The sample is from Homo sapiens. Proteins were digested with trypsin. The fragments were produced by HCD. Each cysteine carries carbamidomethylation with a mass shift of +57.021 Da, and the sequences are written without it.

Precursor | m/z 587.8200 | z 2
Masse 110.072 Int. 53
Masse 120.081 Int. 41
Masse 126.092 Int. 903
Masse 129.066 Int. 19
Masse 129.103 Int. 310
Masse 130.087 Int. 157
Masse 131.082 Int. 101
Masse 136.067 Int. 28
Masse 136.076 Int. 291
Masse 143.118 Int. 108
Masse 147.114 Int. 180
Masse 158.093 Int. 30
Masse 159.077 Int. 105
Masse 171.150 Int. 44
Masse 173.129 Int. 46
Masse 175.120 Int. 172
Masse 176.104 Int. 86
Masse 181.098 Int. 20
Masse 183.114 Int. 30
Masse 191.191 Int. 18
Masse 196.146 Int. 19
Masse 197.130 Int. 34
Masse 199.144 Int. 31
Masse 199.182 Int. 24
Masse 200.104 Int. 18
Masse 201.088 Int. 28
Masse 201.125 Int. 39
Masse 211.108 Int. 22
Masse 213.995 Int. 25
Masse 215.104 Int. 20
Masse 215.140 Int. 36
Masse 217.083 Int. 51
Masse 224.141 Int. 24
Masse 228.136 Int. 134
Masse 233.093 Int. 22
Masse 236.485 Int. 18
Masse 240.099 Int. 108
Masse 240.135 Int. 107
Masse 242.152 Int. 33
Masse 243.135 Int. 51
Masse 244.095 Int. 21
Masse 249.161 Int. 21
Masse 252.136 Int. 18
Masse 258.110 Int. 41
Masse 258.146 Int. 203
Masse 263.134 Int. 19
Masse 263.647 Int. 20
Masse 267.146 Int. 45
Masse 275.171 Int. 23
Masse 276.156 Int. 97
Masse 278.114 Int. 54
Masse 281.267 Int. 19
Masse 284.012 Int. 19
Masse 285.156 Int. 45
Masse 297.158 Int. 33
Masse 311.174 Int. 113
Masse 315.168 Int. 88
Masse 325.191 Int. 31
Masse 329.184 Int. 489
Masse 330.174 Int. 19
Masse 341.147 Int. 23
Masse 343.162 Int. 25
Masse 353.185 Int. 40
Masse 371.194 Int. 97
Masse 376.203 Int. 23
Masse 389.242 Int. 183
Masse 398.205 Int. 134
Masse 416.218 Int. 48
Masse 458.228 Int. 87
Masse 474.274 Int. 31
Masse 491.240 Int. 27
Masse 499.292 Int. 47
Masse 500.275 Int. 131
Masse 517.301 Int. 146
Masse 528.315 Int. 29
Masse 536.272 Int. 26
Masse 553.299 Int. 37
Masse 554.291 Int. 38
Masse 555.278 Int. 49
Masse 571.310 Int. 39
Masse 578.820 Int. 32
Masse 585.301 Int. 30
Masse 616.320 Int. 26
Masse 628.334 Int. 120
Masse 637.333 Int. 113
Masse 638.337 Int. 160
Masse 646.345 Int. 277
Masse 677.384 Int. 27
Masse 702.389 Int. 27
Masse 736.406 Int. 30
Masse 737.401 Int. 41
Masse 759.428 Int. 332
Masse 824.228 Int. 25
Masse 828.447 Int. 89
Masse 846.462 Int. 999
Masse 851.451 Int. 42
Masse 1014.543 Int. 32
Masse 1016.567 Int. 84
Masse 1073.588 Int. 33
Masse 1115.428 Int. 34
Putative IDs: {"[Acetyl]-TGKSIEQLEK": 0.65, "TGK[Acetyl]SIEQLEK": 0.35}
These differ only in where the modification sits.
Taxon: Homo sapiens; Precursor neutral mass: 1173.625 Da
Ions assigned under the best match: 147.114 = y1, 276.156 = y2, 389.242 = y3, 517.301 = y4, 646.345 = y5, 759.428 = y6, 846.462 = y7, 201.088 = b2, 329.184 = b3, 416.218 = b4, 129.103 = y1-H2O, 130.087 = y1-NH3, 258.146 = y2-H2O, 499.292 = y4-H2O, 500.275 = y4-NH3, 628.334 = y5-H2O, 828.447 = y7-H2O, 311.174 = b3-H2O, 398.205 = b4-H2O, 578.820 = parent-H2O²⁺, 173.129 = int. SI-CO, 183.114 = int. SI-H2O, 201.125 = int. SI, 215.140 = int. IE-CO, 240.099 = int. EQ-H2O, 242.152 = int. QL, 243.135 = int. IE, 258.110 = int. EQ, 353.185 = int. IEQ-H2O, 371.194 = int. IEQ, 458.228 = int. SIEQ